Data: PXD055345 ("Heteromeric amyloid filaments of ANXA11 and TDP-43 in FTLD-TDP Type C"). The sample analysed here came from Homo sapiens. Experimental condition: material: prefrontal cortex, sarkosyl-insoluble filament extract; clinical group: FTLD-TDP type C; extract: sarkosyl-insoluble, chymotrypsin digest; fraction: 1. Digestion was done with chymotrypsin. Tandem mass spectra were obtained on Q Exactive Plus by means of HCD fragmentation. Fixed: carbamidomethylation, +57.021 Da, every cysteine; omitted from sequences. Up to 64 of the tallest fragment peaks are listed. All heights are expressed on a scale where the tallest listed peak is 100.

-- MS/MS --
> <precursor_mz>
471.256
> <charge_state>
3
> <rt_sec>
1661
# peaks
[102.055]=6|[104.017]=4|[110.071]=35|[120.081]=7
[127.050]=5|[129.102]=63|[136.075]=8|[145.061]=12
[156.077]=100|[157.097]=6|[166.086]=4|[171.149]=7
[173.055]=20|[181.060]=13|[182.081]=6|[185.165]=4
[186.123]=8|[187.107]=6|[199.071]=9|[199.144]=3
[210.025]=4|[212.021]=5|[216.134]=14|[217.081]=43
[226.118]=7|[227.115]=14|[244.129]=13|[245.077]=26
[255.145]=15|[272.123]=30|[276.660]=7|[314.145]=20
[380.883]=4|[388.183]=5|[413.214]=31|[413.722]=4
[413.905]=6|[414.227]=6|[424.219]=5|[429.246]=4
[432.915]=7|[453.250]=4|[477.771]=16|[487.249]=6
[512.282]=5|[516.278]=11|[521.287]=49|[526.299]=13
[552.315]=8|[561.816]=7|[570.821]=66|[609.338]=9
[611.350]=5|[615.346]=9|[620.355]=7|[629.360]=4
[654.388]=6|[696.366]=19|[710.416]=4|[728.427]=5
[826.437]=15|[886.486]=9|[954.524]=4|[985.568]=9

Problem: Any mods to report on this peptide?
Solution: No, none to report.

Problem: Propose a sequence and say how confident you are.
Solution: DGVVSKGDKIVSAH
Confidence in the match: 99%
Alternative assignments: none close

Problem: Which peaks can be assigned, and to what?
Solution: 156.077 y1, 570.821 y11²⁺, 129.102 internal GV-CO, 521.287 y10²⁺, 110.071 imm(H), 413.214 y4, 272.123 b3, 314.145 y3, 173.055 b2, 477.771 y9²⁺, 826.437 y8, 227.115 y2, 216.134 internal SK, 244.129 a3, 526.299 y5, 145.061 a2, 186.123 internal KG, 171.149 internal VV-CO, 432.915 y13³⁺, 561.816 y11-H2O²⁺, 620.355 y12²⁺, 413.905 y12³⁺, 187.107 internal VS, 654.388 y6, 157.097 internal GV, 512.282 y10-H2O²⁺, 611.350 y12-H2O²⁺, 388.183 internal SKGD, 380.883 y11³⁺, 413.722 y8²⁺, 429.246 internal KGDK, 199.144 internal VV